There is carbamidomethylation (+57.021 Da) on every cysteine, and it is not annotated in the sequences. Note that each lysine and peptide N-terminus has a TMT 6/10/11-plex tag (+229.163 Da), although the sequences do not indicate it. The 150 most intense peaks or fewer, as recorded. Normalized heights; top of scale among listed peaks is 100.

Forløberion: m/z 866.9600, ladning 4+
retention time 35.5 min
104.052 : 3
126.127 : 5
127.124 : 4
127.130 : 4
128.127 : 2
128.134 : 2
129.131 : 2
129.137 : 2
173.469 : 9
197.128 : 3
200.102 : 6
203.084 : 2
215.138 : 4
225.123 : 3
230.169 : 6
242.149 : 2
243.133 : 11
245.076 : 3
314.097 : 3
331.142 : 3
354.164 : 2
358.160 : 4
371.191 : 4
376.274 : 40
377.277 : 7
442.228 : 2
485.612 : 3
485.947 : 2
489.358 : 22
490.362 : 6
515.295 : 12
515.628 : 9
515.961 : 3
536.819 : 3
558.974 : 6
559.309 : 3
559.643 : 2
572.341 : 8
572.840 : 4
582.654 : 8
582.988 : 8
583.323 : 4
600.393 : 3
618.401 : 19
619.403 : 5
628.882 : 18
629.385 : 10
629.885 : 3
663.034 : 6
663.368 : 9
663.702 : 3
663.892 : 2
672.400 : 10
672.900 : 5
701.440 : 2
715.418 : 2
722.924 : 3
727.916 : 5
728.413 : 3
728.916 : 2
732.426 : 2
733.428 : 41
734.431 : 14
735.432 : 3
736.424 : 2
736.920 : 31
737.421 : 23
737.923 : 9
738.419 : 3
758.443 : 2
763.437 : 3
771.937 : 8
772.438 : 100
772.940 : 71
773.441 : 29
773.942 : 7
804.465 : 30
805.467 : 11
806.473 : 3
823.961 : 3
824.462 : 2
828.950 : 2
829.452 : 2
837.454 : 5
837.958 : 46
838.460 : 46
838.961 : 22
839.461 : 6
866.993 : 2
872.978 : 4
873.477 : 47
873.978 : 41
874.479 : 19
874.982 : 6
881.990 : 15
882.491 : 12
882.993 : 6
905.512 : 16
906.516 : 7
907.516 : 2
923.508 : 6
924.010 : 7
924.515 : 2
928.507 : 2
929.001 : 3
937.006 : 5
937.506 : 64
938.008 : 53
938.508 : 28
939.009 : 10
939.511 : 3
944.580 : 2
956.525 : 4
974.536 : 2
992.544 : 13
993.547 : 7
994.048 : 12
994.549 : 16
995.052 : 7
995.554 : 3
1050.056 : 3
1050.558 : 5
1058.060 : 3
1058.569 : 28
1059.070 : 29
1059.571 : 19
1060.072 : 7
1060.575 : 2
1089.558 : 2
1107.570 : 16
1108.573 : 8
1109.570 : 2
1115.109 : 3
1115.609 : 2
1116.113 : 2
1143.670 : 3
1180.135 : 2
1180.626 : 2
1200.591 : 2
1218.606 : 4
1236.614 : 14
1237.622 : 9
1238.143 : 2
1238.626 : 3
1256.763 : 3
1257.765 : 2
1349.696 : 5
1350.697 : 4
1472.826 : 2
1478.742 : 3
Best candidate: DKIEQALSEAMAQLEIEDSTADELK, 0.99
Precursor mass error: -3.0 ppm
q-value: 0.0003
From protein: Ribosome-associated molecular chaperone SSB1 (SSB1, G0SCU5)
Residues: 573-597
Protein's organism: Chaetomium thermophilum
Measured neutral mass: 3463.811 Da
Residues whose order the peaks leave open: D1-E4
Fragment assignments: 376.274 is y1 | 489.358 is y2 | 618.401 is y3 | 733.428 is y4 | 804.465 is y5 | 905.512 is y6 | 992.544 is y7 | 1107.570 is y8 | 1236.614 is y9 | 1349.696 is y10 | 1478.742 is y11 | 944.580 is b4 | 536.819 is b5++ | 1143.670 is b6 | 572.341 is b6++ | 1256.763 is b7 | 628.882 is b7++ | 672.400 is b8++ | 1472.826 is b9 | 736.920 is b9++ | 772.438 is b10++ | 837.958 is b11++ | 873.477 is b12++ | 937.506 is b13++ | 994.048 is b14++ | 1058.569 is b15++ | 1115.109 is b16++ | 600.393 is y3-H2O | 715.418 is y4-H2O | 974.536 is y7-H2O | 1089.558 is y8-H2O | 1218.606 is y9-H2O | 663.892 is b8-NH3++ | 727.916 is b9-H2O++ | 763.437 is b10-H2O++ | 828.950 is b11-H2O++ | 928.507 is b13-H2O++ | 1050.056 is b15-NH3++ | 200.102 is internal-QA | 203.084 is internal-AM | 215.138 is internal-IE-CO | 225.123 is internal-IE-H2O | 242.149 is internal-QL | 243.133 is internal-IE | 245.076 is internal-ED | 331.142 is internal-MAQ | 358.160 is internal-IED | 371.191 is internal-IEQ | 442.228 is internal-IEQA | 104.052 is immonium M | 230.169 is intact tag | 126.127 is reporter ion | 127.124 is reporter ion | 127.130 is reporter ion | 128.127 is reporter ion | 128.134 is reporter ion | 129.131 is reporter ion | 129.137 is reporter ion | 377.277 is y1 iso1 | 490.362 is y2 iso1 | 572.840 is b6++ iso1 | 619.403 is y3 iso1 | 629.385 is b7++ iso1 | 629.885 is b7++ iso2 | 672.900 is b8++ iso1 | 728.413 is b9-H2O++ iso1 | 728.916 is b9-H2O++ iso2 | 734.431 is y4 iso1 | 735.432 is y4 iso2 | 737.421 is b9++ iso1 | 737.923 is b9++ iso2 | 738.419 is b9++ iso3 | 772.940 is b10++ iso1 | 773.441 is b10++ iso2 | 773.942 is b10++ iso3 | 805.467 is y5 iso1 | 806.473 is y5 iso2 | 829.452 is b11-H2O++ iso1 | 838.460 is b11++ iso1 | 838.961 is b11++ iso2 | 839.461 is b11++ iso3 | 873.978 is b12++ iso1 | 874.479 is b12++ iso2 | 874.982 is b12++ iso3 | 906.516 is y6 iso1 | 907.516 is y6 iso2 | 929.001 is b13-H2O++ iso1 | 938.008 is b13++ iso1 | 938.508 is b13++ iso2 | 939.009 is b13++ iso3 | 993.547 is y7 iso1 | 994.549 is b14++ iso1 | 995.052 is b14++ iso2 | 995.554 is b14++ iso3 | 1050.558 is b15-NH3++ iso1 | 1059.070 is b15++ iso1 | 1059.571 is b15++ iso2 | 1060.072 is b15++ iso3 | 1108.573 is y8 iso1 | 1109.570 is y8 iso2 | 1115.609 is b16++ iso1 | 1116.113 is b16++ iso2 | 1237.622 is y9 iso1 | 1238.626 is y9 iso2 | 1257.765 is b7 iso1 | 1350.697 is y10 iso1

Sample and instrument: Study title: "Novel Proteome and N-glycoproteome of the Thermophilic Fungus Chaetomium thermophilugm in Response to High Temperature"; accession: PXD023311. Sampled organism(s): Thermochaetoides thermophila. Sample details: strain: CGMCC 3.17990; material: mycelium; medium: CCM medium; time: 3 days growth; temperature: 30, 50 and 55 °C mixed in one TMT set; fraction: 13. The digestion used trypsin. Instrument = Q Exactive Plus; fragmentation = HCD.